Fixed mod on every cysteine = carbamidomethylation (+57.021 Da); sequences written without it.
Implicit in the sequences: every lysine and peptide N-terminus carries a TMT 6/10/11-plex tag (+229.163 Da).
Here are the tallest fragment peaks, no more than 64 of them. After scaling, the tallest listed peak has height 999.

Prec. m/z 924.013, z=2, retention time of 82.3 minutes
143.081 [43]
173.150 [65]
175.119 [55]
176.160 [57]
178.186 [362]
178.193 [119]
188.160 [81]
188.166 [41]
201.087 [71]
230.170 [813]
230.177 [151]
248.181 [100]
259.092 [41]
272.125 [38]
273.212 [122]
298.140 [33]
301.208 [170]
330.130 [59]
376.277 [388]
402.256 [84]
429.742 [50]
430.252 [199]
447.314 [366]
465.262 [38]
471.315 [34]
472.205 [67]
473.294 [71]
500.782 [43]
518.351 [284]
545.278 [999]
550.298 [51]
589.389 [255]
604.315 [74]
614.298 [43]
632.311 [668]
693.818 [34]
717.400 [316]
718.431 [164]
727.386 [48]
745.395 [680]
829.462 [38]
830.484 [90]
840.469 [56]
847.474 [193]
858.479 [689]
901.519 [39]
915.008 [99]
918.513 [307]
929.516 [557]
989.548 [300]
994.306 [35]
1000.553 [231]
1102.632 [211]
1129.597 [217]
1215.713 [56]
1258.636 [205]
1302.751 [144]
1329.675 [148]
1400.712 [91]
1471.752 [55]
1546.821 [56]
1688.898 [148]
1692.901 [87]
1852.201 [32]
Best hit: AEDSLLAAEEAAAK 99%
PTMs: only the fixed ones
Formula: C74[13C]8H137N17[15N]2O28
Calculated monoisotopic mass: 1846.0090 Da
Matched intensity: 85%
Backbone bonds with an ion: 13 of 13
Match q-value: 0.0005
From protein: Isoform 6 of Tropomyosin alpha-1 chain (TPM1, P09493-6)
Residues: 67-80
Observed mass: 1846.011 Da
Order not fixed by the main ion series: none
Interpreted peaks: [(143.08, "int AA"), (201.09, "int AE"), (230.17, "intact tag"), (259.09, "int EE"), (272.13, "int AAE"), (273.21, "a1"), (301.21, "b1"), (330.13, "int AEE"), (376.28, "y1"), (402.26, "a2"), (430.25, "b2"), (447.31, "y2"), (518.35, "y3"), (545.28, "b3"), (589.39, "y4"), (604.32, "a4"), (614.30, "b4-H2O"), (632.31, "b4"), (717.40, "a5"), (718.43, "y5"), (727.39, "b5-H2O"), (745.40, "b5"), (829.46, "y6-H2O"), (830.48, "a6"), (840.47, "b6-H2O"), (847.47, "y6"), (858.48, "b6"), (901.52, "a7"), (915.01, "parent-H2O^2+"), (918.51, "y7"), (929.52, "b7"), (989.55, "y8"), (1000.55, "b8"), (1102.63, "y9"), (1129.60, "b9"), (1215.71, "y10"), (1258.64, "b10"), (1302.75, "y11"), (1329.68, "b11"), (1400.71, "b12"), (1471.75, "b13"), (1546.82, "y13")]

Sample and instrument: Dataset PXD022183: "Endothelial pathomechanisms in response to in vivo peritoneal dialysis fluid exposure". Species: Homo sapiens. Enzyme: trypsin. MS/MS on Q Exactive, fragmentation by HCD.